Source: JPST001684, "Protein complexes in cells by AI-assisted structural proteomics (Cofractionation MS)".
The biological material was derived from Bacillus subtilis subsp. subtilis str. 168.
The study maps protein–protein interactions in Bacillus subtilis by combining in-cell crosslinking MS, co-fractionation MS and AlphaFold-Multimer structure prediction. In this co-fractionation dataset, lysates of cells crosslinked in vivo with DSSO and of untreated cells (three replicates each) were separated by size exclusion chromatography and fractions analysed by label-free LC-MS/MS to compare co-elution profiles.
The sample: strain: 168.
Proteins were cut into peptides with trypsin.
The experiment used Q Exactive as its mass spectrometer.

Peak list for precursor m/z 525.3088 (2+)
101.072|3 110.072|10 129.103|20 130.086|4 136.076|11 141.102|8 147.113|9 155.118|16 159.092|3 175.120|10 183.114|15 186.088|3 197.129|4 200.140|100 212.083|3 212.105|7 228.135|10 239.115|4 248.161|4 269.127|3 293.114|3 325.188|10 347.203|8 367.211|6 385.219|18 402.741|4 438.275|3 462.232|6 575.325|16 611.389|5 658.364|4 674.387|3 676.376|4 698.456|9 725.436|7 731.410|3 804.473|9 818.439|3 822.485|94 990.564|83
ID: NIPNLIHTK
Probability correct: 99%
Modifications: none
Chemical formula: C47H80N14O13
Mass error: +0.1 ppm
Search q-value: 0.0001
Taxon: Bacillus subtilis
Peak labels: imm. H = 110.072; y1-H2O = 129.103; y1-NH3 = 130.086; y1 = 147.113; a2 = 200.140; internal PN = 212.105; b2 = 228.135; internal HT = 239.115; y2 = 248.161; b3 = 325.188; y3-H2O = 367.211; y3 = 385.219; y7-H2O++ = 402.741; internal IPNL = 438.275; y5 = 611.389; internal PNLIHT = 676.376; y6 = 725.436; y7-H2O = 804.473; y7 = 822.485